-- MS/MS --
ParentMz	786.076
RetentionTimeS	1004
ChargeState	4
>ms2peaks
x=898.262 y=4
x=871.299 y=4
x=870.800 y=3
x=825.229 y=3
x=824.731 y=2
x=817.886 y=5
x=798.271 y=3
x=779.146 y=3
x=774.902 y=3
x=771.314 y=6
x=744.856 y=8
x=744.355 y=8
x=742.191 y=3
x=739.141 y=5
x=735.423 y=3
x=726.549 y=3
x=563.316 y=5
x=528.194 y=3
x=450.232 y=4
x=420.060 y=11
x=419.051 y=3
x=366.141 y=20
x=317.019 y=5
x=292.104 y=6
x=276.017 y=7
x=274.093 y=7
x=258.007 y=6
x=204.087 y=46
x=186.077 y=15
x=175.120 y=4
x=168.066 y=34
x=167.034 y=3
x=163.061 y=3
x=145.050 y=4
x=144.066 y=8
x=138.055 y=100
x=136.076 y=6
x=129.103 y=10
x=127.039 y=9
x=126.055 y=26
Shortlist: no peptide assigned

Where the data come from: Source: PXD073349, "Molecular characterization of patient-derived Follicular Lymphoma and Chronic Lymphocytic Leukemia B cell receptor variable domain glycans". In terms of species, the sample is from Homo sapiens. Sample details: material: B cell receptor immunoglobulin (gel band); isotype: IgM. The sample was digested using trypsin. Instrument = Orbitrap Exploris 480.